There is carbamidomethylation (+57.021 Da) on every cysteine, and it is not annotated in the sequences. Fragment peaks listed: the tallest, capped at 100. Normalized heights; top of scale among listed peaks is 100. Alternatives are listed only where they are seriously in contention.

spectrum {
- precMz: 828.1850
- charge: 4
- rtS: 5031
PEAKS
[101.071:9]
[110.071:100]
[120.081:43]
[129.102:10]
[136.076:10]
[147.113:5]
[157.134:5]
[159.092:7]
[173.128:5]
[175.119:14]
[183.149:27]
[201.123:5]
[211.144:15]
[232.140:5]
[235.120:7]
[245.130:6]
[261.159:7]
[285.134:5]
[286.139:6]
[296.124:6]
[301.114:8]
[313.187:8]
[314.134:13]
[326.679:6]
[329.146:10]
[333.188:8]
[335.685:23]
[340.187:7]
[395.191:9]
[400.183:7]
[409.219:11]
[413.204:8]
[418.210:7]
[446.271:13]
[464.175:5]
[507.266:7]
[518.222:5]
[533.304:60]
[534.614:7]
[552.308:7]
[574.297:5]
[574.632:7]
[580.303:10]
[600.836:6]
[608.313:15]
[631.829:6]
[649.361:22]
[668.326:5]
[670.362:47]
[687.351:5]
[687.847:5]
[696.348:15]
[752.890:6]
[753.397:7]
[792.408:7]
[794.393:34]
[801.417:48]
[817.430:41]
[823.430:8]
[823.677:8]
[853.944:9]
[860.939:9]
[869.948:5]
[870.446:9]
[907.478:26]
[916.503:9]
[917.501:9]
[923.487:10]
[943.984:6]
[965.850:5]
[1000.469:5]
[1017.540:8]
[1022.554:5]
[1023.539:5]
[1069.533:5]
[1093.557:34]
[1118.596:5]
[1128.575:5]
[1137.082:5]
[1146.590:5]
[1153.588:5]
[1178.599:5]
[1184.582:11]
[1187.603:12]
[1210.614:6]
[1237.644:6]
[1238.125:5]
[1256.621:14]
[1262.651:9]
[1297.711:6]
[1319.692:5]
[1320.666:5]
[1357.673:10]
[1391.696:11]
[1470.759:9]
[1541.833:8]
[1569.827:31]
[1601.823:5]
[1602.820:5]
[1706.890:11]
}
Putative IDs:
  LN[Deamidated]SVQSSERPLFLVHPIEGSTTVFHSLASR (80%)
  LNSVQ[Deamidated]SSERPLFLVHPIEGSTTVFHSLASR (5%)
  none of these (15%)
Protein match: Fatty acid synthase (FASN, P49327)
Taxon: Homo sapiens
Assignments (top candidate):
y(1) +R 175.119
y(3) +AS 333.188
y(4) +L 446.271
y(5) +S 533.304
y(6) +H 670.362
y(6)++ 335.685
y(7) +F 817.430
y(7)++ 409.219
y(8) +V 916.503
y(9) +T 1017.540
y(10) +T 1118.596
y(12) +GS 1262.651
y(12)++ 631.829
y(13) +E 1391.696
y(13)++ 696.348
y(14)++ +I 752.890
y(15) +P 1601.823
y(15)++ 801.417
y(15)+++ 534.614
y(16)++ +H 869.948
y(16)+++ 580.303
y(26)+++ 965.850
y(6)-H2O++ 326.679
y(13)-H2O++ 687.351
y(15)-H2O++ 792.408
y(16)-H2O++ 860.939
a(2) 201.123
parent-H2O++++ 823.677
PL-CO internal 183.149
PL internal 211.144
HP internal 235.120
LF internal 261.159
FH internal 285.134
PIE internal 340.187
imm. Q 101.071
imm. H 110.071
imm. F 120.081
y(13)-H2O++ M+1 687.847
y(14)++ M+1 753.397
y(16)++ M+1 870.446
y(8) M+1 917.501
y(15) M+1 1602.820

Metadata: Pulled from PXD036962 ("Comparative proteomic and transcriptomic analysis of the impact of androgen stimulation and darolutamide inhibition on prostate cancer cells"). The sample material stems from Homo sapiens. Digested with trypsin. Data were collected with HCD fragmentation on Q Exactive Plus.